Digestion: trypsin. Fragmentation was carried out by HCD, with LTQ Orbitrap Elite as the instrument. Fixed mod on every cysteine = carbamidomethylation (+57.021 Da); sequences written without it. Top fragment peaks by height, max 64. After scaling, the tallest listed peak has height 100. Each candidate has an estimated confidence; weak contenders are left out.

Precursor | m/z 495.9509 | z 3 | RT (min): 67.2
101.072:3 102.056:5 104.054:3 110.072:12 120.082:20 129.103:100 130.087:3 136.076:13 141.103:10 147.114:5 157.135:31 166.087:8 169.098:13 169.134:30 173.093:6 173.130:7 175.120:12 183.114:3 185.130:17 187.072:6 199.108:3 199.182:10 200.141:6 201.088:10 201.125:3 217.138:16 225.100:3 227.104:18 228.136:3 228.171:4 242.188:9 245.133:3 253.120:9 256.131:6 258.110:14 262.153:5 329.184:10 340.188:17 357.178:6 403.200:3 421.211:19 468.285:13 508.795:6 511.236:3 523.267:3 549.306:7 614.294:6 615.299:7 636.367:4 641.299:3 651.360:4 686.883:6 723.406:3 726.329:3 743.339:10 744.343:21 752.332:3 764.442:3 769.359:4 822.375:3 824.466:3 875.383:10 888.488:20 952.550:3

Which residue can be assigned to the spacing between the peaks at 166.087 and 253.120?
The two peaks differ by 87.033; this matches serine (S), residue mass 87.032.

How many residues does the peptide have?
Residues: 14.

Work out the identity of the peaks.
ion	m/z
a2	157.14
y8	888.49
F immonium	120.08
y4	421.21
PEI internal	340.19
b2	185.13
AEG internal	258.11
KPEI internal	468.29
y2	253.12
y1	166.09
y5	549.31
PAS internal	256.13
AEGV internal	357.18
y13++	686.88
y9++	508.80
E immonium	102.06
y12++	651.36
y4-H2O	403.20

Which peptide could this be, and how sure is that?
{"IAEGVKPEIKPASF": "near certain"}

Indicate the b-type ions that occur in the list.
b2.

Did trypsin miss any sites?
Missed sites: 0.

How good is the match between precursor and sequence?
The error is +4.7 ppm relative to the theoretical m/z of 495.9486.